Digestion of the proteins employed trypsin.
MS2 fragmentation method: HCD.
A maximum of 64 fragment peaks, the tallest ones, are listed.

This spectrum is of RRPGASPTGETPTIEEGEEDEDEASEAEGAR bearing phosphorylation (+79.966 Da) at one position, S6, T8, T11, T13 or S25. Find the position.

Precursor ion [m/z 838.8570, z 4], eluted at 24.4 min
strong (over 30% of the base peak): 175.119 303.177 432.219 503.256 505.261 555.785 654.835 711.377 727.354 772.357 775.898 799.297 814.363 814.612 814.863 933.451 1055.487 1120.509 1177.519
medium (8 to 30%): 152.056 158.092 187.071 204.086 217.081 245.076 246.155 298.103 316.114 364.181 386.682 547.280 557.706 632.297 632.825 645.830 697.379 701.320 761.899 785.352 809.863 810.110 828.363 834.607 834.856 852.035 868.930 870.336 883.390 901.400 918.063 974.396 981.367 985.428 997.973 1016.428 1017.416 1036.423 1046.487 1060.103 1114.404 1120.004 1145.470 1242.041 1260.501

On the basis of b14^2 at 711.377, b15^2 at 775.898 and b18^2 at 933.451, the site that fits is S25, not T13. For b11^2 at 555.785, b14^2 at 711.377 and b15^2 at 775.898, S25 gives a match and placement on T11 gives none. S25 fits b11^2 at 555.785, b14^2 at 711.377 and b15^2 at 775.898; the alternative, T8, fails to. The modification is assigned to S25: RRPGASPTGETPTIEEGEEDEDEAS[+79.9663]EAEGAR.

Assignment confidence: near certain
Marked peaks: y1-17 (158.092), y1 (175.119), internal GE (187.071), internal ED-28 (217.081), internal ED (245.076), y2 (246.155), internal EEG-18 (298.103), y3 (303.177), internal EEG (316.114), y8-98^2 (386.682), y4 (432.219), y5 (503.256), b10^2 (505.261), b11^2 (555.785), y10^2 (557.706), y6 (632.297), b13-18^2 (645.830), b13^2 (654.835), y7-98 (701.320), b14^2 (711.377), y8-98 (772.357), b15^2 (775.898), b22^3 (785.352), y7 (799.297), parent-98^4 (814.363), parent-98^4 13C (814.612), parent-98^4 13C2 (814.863), b23^3 (828.363), parent-17^4 (834.607), parent-17^4 13C (834.856), b24^3 (852.035), b17^2 (868.930), y8 (870.336), y9-98 (901.400), b18^2 (933.451), b27^3 (974.396), y9-18 (981.367), b19^2 (997.973), y10-98 (1016.428), b28^3 (1017.416), b29^3 (1036.423), b20-18^2 (1046.487), b20^2 (1055.487), b30^3 (1060.103), y10 (1114.404), b21^2 (1120.004), b21^2 13C (1120.509), y11-98 (1145.470), b22^2 (1177.519), b23^2 (1242.041), y12-98 (1260.501)